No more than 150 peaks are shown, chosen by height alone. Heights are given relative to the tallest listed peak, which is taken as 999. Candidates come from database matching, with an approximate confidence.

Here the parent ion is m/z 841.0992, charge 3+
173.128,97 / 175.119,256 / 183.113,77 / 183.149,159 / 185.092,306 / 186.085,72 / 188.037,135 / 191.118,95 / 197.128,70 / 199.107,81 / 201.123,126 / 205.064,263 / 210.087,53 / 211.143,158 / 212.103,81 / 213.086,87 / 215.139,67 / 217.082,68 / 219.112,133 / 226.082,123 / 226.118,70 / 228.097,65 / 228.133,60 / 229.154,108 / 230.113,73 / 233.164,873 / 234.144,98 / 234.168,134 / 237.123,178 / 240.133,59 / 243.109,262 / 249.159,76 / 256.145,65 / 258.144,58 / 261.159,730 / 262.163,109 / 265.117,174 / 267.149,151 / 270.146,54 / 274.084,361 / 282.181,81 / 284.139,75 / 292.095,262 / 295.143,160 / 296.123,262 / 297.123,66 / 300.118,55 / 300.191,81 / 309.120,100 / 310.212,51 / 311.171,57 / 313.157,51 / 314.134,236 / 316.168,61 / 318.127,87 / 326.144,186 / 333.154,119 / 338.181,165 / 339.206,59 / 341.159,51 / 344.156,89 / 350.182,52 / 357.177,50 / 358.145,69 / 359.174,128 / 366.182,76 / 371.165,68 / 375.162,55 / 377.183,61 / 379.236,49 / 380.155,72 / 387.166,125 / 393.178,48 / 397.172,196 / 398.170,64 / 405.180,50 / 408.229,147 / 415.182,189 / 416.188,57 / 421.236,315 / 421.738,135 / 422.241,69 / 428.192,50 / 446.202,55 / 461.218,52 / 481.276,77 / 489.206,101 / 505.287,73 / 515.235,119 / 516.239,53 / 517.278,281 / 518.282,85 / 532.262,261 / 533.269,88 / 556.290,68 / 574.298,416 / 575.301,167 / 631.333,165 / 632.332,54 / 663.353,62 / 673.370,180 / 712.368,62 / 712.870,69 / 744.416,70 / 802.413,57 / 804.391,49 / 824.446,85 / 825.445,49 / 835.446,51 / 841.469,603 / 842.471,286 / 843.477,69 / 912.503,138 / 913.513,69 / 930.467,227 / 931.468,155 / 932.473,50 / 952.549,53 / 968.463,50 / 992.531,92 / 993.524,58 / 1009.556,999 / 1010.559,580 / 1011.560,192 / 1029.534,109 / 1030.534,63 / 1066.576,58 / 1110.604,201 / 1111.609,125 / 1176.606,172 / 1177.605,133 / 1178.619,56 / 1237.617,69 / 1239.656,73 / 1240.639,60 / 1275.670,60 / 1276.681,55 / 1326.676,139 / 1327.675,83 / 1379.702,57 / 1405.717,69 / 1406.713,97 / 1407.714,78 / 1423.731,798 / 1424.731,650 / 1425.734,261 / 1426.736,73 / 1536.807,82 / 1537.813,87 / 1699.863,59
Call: IFFANQTYLPSETPAPLVH(cam)YR, probability 90%
Modifications: carbamidomethylation on H19; Elemental formula: C119H173N29O32; Theoretical neutral mass: 2520.2801 Da; Mass error: -1.7 ppm; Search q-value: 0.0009
Identified fragments: y8 at 1009.556, a2 at 233.164, y12 at 1423.731, b2 at 261.159, y12 iso1 at 1424.731, y8 iso1 at 1010.559, y6^2+ at 421.236, internal-PS at 185.092, internal-NQ at 243.109, internal-PSE-H2O at 296.123, y12 iso2 at 1425.734, y3 at 532.262, y1 at 175.119, internal-PSE at 314.134, y9 at 1110.604, y8 iso2 at 1011.560, internal-PSET at 415.182, internal-NQT-H2O at 326.144, internal-TY-CO at 237.123, internal-TY at 265.117, y2 at 338.181, y4 at 631.333, internal-FF at 295.143, internal-LP-CO at 183.149, internal-LP at 211.143, internal-FF-CO at 267.149, b3 at 408.229, y11 at 1326.676, y7 at 912.503, y6^2+ iso1 at 421.738, a2 iso1 at 234.168, internal-FA at 219.112, y9 iso1 at 1111.609, y3-NH3 at 515.235, internal-FAN at 333.154, b2 iso1 at 262.163, y12-NH3 at 1406.713, internal-FA-CO at 191.118, y8-NH3 at 992.531, internal-NQT at 344.156, y3 iso1 at 533.269, internal-SET at 318.127, y13 iso1 at 1537.813, y6-NH3 at 824.446, y11 iso1 at 1327.675, y13 at 1536.807, internal-QT-H2O at 212.103, internal-APL at 282.181, internal-TP at 199.107, y12-NH3 iso1 at 1407.714, internal-FFA at 366.182, y10 at 1239.656, internal-QT at 230.113, y12 iso3 at 1426.736, y8^2+ at 505.287, internal-AN at 186.085, y5 at 744.416, y12-H2O at 1405.717, y12^2+ iso1 at 712.870, y6^2+ iso2 at 422.241, y7 iso1 at 913.513, internal-SE at 217.082, internal-PSE-H2O iso1 at 297.123, y12^2+ at 712.368, y4^2+ at 316.168, y14 at 1699.863, internal-PSET iso1 at 416.188, internal-SET-H2O at 300.118, y4 iso1 at 632.332, internal-TPA at 270.146, y3-NH3 iso1 at 516.239, internal-PLV at 310.212, internal-PAPL at 379.236, y6-NH3 iso1 at 825.445, internal-QTY at 393.178

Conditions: Protease: trypsin. These are HCD spectra.